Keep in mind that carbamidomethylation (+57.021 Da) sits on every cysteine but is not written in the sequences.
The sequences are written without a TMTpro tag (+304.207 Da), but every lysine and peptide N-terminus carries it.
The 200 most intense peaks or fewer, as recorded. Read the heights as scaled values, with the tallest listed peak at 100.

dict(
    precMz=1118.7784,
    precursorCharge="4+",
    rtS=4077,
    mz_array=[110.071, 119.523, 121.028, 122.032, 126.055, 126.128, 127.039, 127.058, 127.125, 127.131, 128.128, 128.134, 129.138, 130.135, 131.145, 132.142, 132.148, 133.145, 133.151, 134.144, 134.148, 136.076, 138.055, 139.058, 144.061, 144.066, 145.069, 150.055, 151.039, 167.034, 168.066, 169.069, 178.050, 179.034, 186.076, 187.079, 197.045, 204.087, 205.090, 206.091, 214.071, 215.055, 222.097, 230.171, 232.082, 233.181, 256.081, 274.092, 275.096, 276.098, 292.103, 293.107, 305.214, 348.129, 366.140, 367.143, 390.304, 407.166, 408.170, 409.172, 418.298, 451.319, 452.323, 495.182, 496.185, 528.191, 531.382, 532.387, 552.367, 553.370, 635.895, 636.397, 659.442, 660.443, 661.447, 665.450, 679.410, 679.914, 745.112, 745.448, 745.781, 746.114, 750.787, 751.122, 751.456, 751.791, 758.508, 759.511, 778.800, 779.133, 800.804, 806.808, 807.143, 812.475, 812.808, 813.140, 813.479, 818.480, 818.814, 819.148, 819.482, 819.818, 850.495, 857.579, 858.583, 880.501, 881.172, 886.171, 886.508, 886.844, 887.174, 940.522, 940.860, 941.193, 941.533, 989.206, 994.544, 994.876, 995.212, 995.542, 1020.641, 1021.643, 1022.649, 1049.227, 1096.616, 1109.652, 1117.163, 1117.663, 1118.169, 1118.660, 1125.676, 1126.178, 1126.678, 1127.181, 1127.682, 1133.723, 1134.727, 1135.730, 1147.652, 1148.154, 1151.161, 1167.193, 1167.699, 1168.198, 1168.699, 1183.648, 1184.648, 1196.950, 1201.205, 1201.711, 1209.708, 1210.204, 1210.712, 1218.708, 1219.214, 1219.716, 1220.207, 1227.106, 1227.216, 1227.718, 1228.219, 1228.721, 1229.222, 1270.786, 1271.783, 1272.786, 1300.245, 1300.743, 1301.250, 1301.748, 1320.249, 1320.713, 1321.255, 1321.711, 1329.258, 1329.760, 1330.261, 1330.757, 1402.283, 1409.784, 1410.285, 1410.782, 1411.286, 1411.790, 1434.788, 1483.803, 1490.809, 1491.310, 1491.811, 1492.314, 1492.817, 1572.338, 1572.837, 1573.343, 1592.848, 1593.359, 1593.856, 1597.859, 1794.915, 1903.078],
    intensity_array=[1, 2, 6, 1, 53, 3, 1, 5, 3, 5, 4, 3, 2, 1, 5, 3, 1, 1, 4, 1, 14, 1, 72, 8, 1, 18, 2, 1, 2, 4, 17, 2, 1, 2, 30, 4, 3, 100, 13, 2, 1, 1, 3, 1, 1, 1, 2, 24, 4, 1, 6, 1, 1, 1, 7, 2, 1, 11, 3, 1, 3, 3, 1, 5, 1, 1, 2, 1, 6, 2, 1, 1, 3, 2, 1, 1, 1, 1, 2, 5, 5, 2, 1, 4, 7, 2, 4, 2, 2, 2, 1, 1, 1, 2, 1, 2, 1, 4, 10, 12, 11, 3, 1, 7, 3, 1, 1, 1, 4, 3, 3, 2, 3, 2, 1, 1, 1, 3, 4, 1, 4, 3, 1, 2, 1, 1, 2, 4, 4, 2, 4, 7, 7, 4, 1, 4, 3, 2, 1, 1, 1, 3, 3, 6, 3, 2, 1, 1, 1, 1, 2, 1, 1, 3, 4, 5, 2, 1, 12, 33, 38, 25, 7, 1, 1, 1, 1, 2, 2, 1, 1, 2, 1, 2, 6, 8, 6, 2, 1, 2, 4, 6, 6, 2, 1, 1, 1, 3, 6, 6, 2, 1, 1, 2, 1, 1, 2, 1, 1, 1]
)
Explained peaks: imm H (110.071), reporter (126.128), reporter (127.125), reporter (127.131), reporter (128.128), reporter (128.134), reporter (129.138), reporter (130.135), reporter (131.145), reporter (132.142), reporter (132.148), reporter (133.145), reporter (133.151), reporter (134.144), reporter (134.148), oxonium HexNAc fragment (138.055), oxonium HexNAc fragment M+1 (139.058), oxonium HexNAc fragment (144.066), oxonium HexNAc fragment M+1 (145.069), oxonium HexNAc-2H2O (168.066), oxonium HexNAc-2H2O M+1 (169.069), oxonium HexNAc-H2O (186.076), oxonium HexNAc-H2O M+1 (187.079), oxonium HexNAc (204.087), oxonium HexNAc M+1 (205.090), oxonium HexNAc M+2 (206.091), oxonium NeuAc-H2O (274.092), oxonium NeuAc-H2O M+1 (275.096), oxonium NeuAc-H2O M+2 (276.098), oxonium NeuAc (292.103), oxonium NeuAc M+1 (293.107), cleaved tag (305.214), oxonium HexHexNAc (366.140), oxonium HexHexNAc M+1 (367.143), a1 (390.304), b1 (418.298), y1 (451.319), y1 M+1 (452.323), oxonium Hex2HexNAc (528.191), b2 (531.382), b2 M+1 (532.387), y2 (552.367), y2 M+1 (553.370), b8^2 (635.895), b8^2 M+1 (636.397), b3 (659.442), b3 M+1 (660.443), b3 M+2 (661.447), y3 (665.450), Y0^3 (750.787), b4 (758.508), b4 M+1 (759.511), Y1^3 (818.480), Y1^3 M+1 (818.814), Y1^3 M+2 (819.148), Y1^3 M+3 (819.482), b5 (857.579), b5 M+1 (858.583), Y2^3 (886.171), Y2^3 M+1 (886.508), Y2^3 M+2 (886.844), Y2^3 M+3 (887.174), b6 (1020.641), b6 M+1 (1021.643), b6 M+2 (1022.649), Y0^2 (1125.676), Y0^2 M+1 (1126.178), Y0^2 M+2 (1126.678), Y0^2 M+3 (1127.181), b7 (1133.723), b7 M+1 (1134.727), b7 M+2 (1135.730), Y1^2 (1227.216), Y1^2 M+1 (1227.718), Y1^2 M+2 (1228.219), Y1^2 M+3 (1228.721), b8 (1270.786), b8 M+1 (1271.783), b8 M+2 (1272.786), Y3^2 (1409.784), Y3^2 M+1 (1410.285), Y3^2 M+2 (1410.782), Y3^2 M+3 (1411.286), Y4^2 (1490.809), Y4^2 M+1 (1491.310), Y4^2 M+2 (1491.811), Y4^2 M+3 (1492.314)
Likeliest peptide: LLQVVYLHSNNITK carrying about 2222 Da of N-glycan of unsettled composition - fairly confident
Neutral mass: 4471.084 Da

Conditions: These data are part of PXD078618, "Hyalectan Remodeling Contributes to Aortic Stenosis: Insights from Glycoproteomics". Sampled organism(s): Homo sapiens. Recorded for this sample: material: aortic valve leaflet; extract: guanidine HCl extract, glycopeptide enriched (HILIC-Z); multiplexed groups: control valve, noncalcified and calcified regions of diseased valve, pooled reference. enzyme=trypsin. Instrument: Orbitrap Ascend (fragmentation by HCD).